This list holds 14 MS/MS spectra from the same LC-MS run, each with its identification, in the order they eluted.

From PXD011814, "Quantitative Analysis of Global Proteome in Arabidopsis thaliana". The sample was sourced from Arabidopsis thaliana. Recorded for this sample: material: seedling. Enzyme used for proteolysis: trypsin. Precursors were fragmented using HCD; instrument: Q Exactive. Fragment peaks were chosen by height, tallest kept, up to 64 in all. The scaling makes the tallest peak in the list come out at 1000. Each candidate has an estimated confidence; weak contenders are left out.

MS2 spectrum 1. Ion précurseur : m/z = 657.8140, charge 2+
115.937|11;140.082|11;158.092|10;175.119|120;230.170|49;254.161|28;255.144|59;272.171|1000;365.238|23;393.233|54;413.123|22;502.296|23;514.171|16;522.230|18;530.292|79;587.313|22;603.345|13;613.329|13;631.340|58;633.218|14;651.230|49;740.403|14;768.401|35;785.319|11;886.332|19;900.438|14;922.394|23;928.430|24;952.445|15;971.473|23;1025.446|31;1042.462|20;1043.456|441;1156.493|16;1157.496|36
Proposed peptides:
  [+229.1629]-YHTHC[+57.0215]DPR [near certain]
Peak annotations:
- y2, 272.171
- b6, 1043.456
- y1, 175.119
- b2, 530.292
- y2-NH3, 255.144
- b3, 631.340
- b1, 393.233
- intact tag, 230.170
- b4, 768.401
- b6-H2O, 1025.446
- y2-H2O, 254.161
- b5, 928.430
- a2, 502.296
- a1, 365.238
- y7, 922.394
- int HC[+57.0215]D, 413.123
- b6(2+), 522.230
- int THC[+57.0215]D, 514.171
- a4, 740.403
- a5, 900.438
- b3-H2O, 613.329
- a3, 603.345
- y1-NH3, 158.092

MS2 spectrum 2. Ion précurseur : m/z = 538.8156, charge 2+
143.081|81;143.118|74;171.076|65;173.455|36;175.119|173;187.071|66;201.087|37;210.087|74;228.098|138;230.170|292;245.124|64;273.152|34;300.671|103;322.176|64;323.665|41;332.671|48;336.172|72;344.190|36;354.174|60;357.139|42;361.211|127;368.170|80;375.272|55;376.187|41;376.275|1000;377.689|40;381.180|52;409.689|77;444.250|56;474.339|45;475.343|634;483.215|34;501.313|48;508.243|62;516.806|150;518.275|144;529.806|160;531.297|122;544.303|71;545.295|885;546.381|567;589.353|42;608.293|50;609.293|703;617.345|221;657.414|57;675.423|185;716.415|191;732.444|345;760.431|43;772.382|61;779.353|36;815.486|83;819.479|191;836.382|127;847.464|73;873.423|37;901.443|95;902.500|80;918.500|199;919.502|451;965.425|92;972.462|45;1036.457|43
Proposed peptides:
  [+229.1629]-SSNVVVSR [very likely]
Peak annotations:
- intact tag, 230.170
- b4, 617.345
- b5, 716.415
- y1, 175.119
- p-H2O(2+), 529.806
- b3, 518.275
- b6, 815.486
- b7, 902.500
- y2-NH3, 245.124
- y7, 760.431
- a4, 589.353
- y3-NH3, 344.190

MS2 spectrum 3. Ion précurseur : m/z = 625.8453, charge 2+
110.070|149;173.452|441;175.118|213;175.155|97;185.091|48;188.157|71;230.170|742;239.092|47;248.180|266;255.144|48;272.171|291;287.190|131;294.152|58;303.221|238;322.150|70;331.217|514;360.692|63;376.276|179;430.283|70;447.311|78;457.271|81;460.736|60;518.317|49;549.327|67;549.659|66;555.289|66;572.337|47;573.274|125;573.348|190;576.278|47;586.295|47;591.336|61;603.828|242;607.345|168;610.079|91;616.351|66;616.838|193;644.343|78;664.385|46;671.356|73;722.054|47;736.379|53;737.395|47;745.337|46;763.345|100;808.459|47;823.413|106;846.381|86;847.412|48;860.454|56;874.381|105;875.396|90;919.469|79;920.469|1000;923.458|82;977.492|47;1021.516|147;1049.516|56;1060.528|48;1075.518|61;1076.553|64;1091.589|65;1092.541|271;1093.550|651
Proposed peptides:
  [+229.1629]-TPSEC[+57.0215]AK[+229.1629] [near certain]
Peak annotations:
- y6, 920.469
- intact tag, 230.170
- b1, 331.217
- a1, 303.221
- p-H2O(2+), 616.838
- y1, 376.276
- y3, 607.345
- y5, 823.413
- b6, 875.396
- y2, 447.311
- b4, 644.343
- y2-NH3, 430.283
- a4, 616.351
- y6(2+), 460.736
- y4, 736.379
- a6, 847.412

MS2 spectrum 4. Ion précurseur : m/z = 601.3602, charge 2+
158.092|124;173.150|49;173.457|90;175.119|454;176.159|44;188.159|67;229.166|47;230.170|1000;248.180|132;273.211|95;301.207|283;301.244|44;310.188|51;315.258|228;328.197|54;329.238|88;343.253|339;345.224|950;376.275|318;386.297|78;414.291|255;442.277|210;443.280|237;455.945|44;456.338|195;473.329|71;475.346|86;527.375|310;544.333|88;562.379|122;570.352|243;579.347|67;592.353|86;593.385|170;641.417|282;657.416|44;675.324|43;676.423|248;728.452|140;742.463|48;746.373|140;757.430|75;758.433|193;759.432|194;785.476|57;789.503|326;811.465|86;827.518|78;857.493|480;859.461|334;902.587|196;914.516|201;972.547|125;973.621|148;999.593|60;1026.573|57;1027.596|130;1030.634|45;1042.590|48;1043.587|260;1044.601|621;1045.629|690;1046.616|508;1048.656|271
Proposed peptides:
  [+229.1629]-ILANTDGLR [near certain]
Peak annotations:
- intact tag, 230.170
- y3, 345.224
- b6, 857.493
- y1, 175.119
- b1, 343.253
- y8, 859.461
- b3, 527.375
- b4, 641.417
- a1, 315.258
- b7, 914.516
- b2, 456.338
- y7, 746.373
- b8, 1027.596
- y1-NH3, 158.092
- p-H2O(2+), 592.353
- y3-NH3, 328.197
- b5, 742.463

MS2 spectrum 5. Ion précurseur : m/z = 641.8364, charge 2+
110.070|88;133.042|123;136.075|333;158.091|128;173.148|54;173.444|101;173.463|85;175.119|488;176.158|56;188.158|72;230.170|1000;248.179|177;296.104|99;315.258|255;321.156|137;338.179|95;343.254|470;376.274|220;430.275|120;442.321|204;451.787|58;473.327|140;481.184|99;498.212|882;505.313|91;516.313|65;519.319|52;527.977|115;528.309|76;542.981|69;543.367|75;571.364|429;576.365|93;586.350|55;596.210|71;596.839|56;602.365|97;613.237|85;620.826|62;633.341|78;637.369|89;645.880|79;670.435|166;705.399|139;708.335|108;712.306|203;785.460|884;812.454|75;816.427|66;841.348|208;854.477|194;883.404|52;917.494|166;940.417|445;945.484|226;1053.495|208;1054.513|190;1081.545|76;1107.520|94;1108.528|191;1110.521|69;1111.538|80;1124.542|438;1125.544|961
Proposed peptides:
  [+229.1629]-LVEVDC[+57.0215]YR [near certain]
Peak annotations:
- intact tag, 230.170
- b5, 785.460
- y3, 498.212
- y1, 175.119
- b1, 343.254
- y7, 940.417
- b3, 571.364
- immonium Y, 136.075
- a1, 315.258
- b6, 945.484
- y6, 841.348
- b2, 442.321
- y5, 712.306
- a6, 917.494
- b4, 670.435
- y2-NH3, 321.156
- y1-NH3, 158.091
- immonium C(cam), 133.042
- y3-NH3, 481.184
- y2, 338.179
- y4, 613.237
- a3, 543.367
- y4-NH3, 596.210

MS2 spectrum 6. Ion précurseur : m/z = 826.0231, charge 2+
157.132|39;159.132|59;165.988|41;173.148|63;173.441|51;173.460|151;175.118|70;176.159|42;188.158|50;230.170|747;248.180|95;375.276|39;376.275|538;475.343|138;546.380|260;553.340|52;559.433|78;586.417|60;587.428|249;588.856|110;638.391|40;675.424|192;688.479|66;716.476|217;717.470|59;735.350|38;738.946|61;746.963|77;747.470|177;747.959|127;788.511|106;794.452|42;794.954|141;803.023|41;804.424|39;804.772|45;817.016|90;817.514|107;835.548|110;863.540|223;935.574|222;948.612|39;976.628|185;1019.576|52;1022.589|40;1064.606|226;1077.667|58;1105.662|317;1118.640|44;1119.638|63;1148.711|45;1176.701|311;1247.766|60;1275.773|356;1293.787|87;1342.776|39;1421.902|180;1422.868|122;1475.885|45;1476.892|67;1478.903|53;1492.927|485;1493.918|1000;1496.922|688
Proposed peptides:
  [+229.1629]-K[+229.1629]EFIEAVK[+229.1629] [near certain]
Peak annotations:
- intact tag, 230.170
- y1, 376.275
- b7, 1275.773
- b5, 1105.662
- b6, 1176.701
- y3, 546.380
- b1, 587.428
- y7, 1064.606
- b3, 863.540
- y6, 935.574
- b2, 716.476
- y4, 675.424
- b4, 976.628
- y2, 475.343
- a3, 835.548
- b6(2+), 588.856
- p-NH3(2+), 817.514
- y5, 788.511
- p-H2O(2+), 817.016
- a1, 559.433
- a2, 688.479
- a5, 1077.667
- b5(2+), 553.340
- a6, 1148.711
- b7(2+), 638.391

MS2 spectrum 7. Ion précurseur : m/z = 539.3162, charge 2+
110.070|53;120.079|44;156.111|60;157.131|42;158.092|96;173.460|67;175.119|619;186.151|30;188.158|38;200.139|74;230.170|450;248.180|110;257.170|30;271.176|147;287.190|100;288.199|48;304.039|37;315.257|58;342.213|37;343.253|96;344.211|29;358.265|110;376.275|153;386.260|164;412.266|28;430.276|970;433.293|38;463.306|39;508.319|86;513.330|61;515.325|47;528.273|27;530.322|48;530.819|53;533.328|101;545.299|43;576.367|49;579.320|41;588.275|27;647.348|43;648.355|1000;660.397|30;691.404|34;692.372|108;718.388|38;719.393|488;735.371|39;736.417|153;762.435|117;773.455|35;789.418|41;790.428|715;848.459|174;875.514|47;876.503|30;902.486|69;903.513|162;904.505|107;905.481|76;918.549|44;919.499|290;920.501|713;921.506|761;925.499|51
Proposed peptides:
  [+229.1629]-GVFDAAIR [near certain]
Peak annotations:
- b4, 648.355
- y4, 430.276
- b6, 790.428
- y1, 175.119
- b5, 719.393
- intact tag, 230.170
- b2, 386.260
- b7, 903.513
- y2-NH3, 271.176
- a6, 762.435
- a2, 358.265
- y6, 692.372
- b3, 533.328
- b1, 287.190
- y1-NH3, 158.092
- y2, 288.199
- a7, 875.514
- immonium F, 120.079
- y5, 545.299
- y3-NH3, 342.213
- y4-H2O, 412.266
- y5-NH3, 528.273

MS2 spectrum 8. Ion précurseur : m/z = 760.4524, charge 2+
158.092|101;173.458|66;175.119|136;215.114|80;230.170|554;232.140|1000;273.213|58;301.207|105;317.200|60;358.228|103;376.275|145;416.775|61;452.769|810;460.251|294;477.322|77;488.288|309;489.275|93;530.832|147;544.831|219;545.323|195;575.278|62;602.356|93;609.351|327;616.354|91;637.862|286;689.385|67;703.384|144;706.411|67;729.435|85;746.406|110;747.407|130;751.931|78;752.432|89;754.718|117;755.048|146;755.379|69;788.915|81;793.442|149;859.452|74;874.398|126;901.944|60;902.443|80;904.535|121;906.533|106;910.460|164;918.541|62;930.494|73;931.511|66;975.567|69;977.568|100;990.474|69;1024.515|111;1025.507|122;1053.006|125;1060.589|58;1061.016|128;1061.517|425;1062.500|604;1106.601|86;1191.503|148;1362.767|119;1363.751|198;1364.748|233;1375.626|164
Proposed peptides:
  [+229.1629]-QMIQEAITK[+229.1629] [very likely]
Peak annotations:
- intact tag, 230.170
- y1, 376.275
- b1, 358.228
- b3, 602.356
- p-NH3(2+) isotope, 752.432
- p-NH3(2+), 751.931
- y2, 477.322
- b5, 859.452
- b6, 930.494
- y6, 918.541

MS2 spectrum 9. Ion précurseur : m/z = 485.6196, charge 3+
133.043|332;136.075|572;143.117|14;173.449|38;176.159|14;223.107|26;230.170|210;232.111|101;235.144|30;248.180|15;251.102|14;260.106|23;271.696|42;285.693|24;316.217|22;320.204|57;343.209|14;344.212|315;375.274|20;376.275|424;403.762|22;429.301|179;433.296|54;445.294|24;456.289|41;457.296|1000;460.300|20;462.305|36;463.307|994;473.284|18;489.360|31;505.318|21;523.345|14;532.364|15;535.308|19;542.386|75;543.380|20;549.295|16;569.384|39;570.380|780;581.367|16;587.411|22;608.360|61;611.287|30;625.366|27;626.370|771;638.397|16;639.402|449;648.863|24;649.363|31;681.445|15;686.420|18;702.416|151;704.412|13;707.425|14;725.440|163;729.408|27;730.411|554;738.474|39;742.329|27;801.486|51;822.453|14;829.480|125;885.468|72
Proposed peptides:
  [+229.1629]-NLIC[+57.0215]VYSK[+229.1629] [near certain]
Peak annotations:
- b2, 457.296
- y2, 463.307
- b3, 570.380
- y3, 626.370
- immonium Y, 136.075
- b4, 730.411
- y1, 376.275
- immonium C(cam), 133.043
- b1, 344.212
- intact tag, 230.170
- a2, 429.301
- y4, 725.440
- a4, 702.416
- b5, 829.480
- int C[+57.0215]V-CO, 232.111
- a3, 542.386
- y5, 885.468
- y3-H2O, 608.360
- a5, 801.486
- int YS-CO, 223.107
- y2-H2O, 445.294
- int C[+57.0215]V, 260.106
- a1, 316.217
- int YS, 251.102
- y4-H2O, 707.425

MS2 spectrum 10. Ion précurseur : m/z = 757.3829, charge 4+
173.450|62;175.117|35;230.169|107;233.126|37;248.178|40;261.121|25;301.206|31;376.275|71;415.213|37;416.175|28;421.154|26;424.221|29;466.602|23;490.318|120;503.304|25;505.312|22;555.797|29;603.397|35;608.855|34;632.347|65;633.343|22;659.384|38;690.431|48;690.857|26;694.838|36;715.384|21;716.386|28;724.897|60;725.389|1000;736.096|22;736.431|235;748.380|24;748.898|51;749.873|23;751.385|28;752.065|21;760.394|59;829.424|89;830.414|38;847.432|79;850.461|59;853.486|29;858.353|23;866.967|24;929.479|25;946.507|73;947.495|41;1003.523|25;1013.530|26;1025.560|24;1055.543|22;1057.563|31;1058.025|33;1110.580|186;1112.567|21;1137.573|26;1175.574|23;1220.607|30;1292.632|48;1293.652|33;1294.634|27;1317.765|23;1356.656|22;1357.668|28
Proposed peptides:
  [+229.1629]-ATTEQSVGGDNVDSNVLPYC[+57.0215]SINK[+229.1629] [near certain]
Peak annotations:
- y7, 1110.580
- y2, 490.318
- intact tag, 230.169
- b6-H2O, 829.424
- b6, 847.432
- b7, 946.507
- y1, 376.275
- b4, 632.347
- b5, 760.394
- y5, 850.461
- y4, 690.431
- b6-NH3, 830.414
- y3, 603.397
- b1, 301.206
- y7(2+), 555.797
- int NVDS, 416.175
- y6, 1013.530
- int PYC[+57.0215], 421.154
- b3, 503.304
- b7-NH3, 929.479
- b8, 1003.523
- b10, 1175.574

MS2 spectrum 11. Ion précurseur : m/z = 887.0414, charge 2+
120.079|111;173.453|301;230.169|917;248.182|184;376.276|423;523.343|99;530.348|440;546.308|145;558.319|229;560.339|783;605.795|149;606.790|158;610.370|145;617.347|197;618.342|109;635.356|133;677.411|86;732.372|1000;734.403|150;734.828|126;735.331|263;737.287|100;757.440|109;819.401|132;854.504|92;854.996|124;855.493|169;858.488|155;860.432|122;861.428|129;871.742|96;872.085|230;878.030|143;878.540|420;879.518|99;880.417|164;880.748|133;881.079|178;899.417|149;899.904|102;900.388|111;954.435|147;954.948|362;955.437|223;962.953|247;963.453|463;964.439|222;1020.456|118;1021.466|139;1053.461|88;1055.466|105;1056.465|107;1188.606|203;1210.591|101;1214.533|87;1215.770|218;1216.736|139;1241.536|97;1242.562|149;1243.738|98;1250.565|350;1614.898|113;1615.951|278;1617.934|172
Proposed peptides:
  [+229.1629]-RGDIVGVIGFPGK[+229.1629] [very likely]
Peak annotations:
- intact tag, 230.169
- y3, 530.348
- y1, 376.276
- p-NH3(2+), 878.540
- b3, 558.319
- y10, 1215.770
- p-H2O(2+), 878.030
- immonium F, 120.079
- b10, 1243.738
- y4, 677.411

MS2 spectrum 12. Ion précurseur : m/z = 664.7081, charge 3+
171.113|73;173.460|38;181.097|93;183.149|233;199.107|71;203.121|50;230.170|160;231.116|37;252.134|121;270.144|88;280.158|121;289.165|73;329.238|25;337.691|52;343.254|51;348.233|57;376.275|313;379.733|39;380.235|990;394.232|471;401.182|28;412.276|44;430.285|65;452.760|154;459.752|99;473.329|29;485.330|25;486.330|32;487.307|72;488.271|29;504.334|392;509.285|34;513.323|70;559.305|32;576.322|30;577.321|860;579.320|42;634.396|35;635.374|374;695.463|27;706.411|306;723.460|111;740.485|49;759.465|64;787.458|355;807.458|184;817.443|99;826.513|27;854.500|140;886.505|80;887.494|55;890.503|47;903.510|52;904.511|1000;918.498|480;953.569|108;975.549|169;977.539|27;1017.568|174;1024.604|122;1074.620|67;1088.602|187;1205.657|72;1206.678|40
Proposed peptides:
  [+229.1629]-ISM[+15.9949]PIMVAPTAMQK[+229.1629] [near certain]
Peak annotations:
- y6, 904.511
- b3, 577.321
- b6, 918.498
- y2, 504.334
- y3, 635.374
- b5, 787.458
- y1, 376.275
- y4, 706.411
- b8, 1088.602
- y5, 807.458
- b7, 1017.568
- y7, 975.549
- intact tag, 230.170
- y6(2+), 452.760
- b6-CH4SO, 854.500
- b8-CH4SO, 1024.604
- int APT-H2O, 252.134
- b5-CH4SO, 723.460
- b7-CH4SO, 953.569
- int PT-H2O, 181.097
- int APT, 270.144
- y6-H2O, 886.505
- int VA, 171.113
- y9, 1205.657
- y2-NH3, 487.307
- int PT, 199.107
- b3-CH4SO, 513.323
- y8, 1074.620
- b2, 430.285
- a5, 759.465
- b1, 343.254
- int MV-CO, 203.121
- a6, 890.503
- b2-H2O, 412.276
- int MV, 231.116
- b3-H2O, 559.305
- int PTAM, 401.182

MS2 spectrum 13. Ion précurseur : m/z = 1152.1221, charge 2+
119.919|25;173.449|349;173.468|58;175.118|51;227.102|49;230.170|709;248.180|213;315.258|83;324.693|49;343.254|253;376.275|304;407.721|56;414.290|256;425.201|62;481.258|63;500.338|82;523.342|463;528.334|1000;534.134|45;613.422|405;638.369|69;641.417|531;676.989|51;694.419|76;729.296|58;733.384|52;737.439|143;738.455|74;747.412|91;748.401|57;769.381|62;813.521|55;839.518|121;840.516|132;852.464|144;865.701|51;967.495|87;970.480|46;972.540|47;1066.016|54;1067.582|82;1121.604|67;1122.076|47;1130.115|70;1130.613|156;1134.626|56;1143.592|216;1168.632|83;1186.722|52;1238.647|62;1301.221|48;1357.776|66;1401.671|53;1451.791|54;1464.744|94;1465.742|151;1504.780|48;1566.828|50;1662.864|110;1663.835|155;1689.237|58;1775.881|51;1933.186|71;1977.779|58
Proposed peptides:
  [+229.1629]-LANIPTPEATVDDVDFK[+229.1629] [very likely]
Peak annotations:
- b3, 528.334
- intact tag, 230.170
- b4, 641.417
- y2, 523.342
- a4, 613.422
- y1, 376.275
- b2, 414.290
- b1, 343.254
- y11 isotope, 1465.742
- y5, 852.464
- y4, 737.439
- b6, 839.518
- y11, 1464.744
- y6, 967.495
- a1, 315.258
- a3, 500.338
- y3, 638.369
- int PTPE, 425.201
- y9, 1238.647
- b12, 1451.791
- b13, 1566.828
- int PE, 227.102

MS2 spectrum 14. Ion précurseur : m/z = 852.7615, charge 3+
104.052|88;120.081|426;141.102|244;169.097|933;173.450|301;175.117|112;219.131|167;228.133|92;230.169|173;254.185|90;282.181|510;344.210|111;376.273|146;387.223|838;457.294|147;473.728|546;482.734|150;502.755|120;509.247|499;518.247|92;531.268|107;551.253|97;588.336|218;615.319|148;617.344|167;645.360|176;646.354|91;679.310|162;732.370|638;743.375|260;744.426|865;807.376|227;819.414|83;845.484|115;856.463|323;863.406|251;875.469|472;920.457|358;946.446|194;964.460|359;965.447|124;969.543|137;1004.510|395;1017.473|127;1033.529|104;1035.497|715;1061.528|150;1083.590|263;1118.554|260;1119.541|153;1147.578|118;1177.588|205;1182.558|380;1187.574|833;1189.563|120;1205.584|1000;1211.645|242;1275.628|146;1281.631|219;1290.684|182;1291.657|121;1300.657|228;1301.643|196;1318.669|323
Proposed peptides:
  [+229.1629]-QSTADMTAFVQNLLQQM[+15.9949]QTR [near certain]
Peak annotations:
- b8, 1035.497
- b5, 732.370
- immonium F, 120.081
- b9, 1182.558
- b7, 964.460
- y7, 920.457
- y7-CH4SO, 856.463
- y9-CH4SO, 1083.590
- y6-CH4SO, 743.375
- b6, 863.406
- y10-CH4SO, 1211.645
- y6, 807.376
- b10, 1281.631
- b7-H2O, 946.446
- intact tag, 230.169
- b4, 617.344
- y5, 679.310
- y5-CH4SO, 615.319
- y10, 1275.628
- y8-CH4SO, 969.543
- b8-H2O, 1017.473
- y9, 1147.578
- y1, 175.117
- y8, 1033.529
- y4, 551.253
- immonium M, 104.052